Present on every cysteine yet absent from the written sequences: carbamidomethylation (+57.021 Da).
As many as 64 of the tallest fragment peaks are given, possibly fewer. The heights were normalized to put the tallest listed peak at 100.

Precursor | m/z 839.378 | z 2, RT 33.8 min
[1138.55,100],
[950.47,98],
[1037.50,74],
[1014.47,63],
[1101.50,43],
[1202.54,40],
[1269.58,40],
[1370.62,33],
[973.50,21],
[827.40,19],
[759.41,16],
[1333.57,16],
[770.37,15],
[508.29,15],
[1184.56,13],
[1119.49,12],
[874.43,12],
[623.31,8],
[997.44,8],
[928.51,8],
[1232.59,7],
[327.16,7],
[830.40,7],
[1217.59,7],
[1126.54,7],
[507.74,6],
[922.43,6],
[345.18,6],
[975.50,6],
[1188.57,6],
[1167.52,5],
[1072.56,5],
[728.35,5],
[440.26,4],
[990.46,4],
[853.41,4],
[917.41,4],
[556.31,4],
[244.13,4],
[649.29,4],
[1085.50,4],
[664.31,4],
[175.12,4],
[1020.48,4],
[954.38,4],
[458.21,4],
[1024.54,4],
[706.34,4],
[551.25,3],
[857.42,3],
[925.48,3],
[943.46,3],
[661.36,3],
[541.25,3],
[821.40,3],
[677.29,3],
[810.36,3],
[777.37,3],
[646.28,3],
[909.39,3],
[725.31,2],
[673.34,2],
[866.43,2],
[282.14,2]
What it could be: {"AAVSM(ox)TSPFM(ox)DAYVR": "secure, 99%"}
Calculated mass: 1676.7538 Da | Observed mass: 1676.741 Da
What each peak is: 175.12 y1; 508.29 y4; 623.31 y5; 917.41 y7; 1014.47 y8; 507.74 y8++; 1101.50 y9; 551.25 y9++; 1202.54 y10; 853.41 y7-CH4SO; 950.47 y8-CH4SO; 997.44 y8-NH3; 1037.50 y9-CH4SO; 1138.55 y10-CH4SO; 458.21 b5-H2O; 646.28 b7-H2O

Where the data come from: Sample: Polytomella sp. SAG 198.80. The sample: strain: SAG 198.80; material: cells; medium: HAP medium with acetate (1 gC/L); time: exponential growth phase. For digestion, trypsin was used. Acquired on Q Exactive HF.